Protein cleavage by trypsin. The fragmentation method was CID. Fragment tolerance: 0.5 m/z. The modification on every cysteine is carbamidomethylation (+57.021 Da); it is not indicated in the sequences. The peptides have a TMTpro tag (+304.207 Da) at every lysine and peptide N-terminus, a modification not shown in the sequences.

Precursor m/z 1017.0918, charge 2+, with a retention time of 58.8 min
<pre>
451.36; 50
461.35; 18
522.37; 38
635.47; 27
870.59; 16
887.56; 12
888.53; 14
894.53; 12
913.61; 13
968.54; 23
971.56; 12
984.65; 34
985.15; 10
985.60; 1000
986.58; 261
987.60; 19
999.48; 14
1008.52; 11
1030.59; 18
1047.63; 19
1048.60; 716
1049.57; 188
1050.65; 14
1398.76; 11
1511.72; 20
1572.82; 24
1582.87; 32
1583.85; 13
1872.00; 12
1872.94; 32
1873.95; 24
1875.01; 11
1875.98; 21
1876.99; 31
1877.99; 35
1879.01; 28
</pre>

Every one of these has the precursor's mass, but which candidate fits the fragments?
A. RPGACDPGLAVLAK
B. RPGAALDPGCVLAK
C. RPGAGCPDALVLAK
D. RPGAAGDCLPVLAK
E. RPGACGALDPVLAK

Option: B; peptide: RPGAALDPGCVLAK.

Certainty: 99%
Fragment ions:
  451.36 y1
  461.35 b1
  522.37 y2
  635.47 y3
  870.59 b6
  894.53 y5
  968.54 b7-NH3
  985.60 b7
  986.58 b7 iso1
  1048.60 y7
  1049.57 y7 iso1
  1398.76 b11
  1572.82 y13
  1582.87 b13
  1583.85 b13 iso1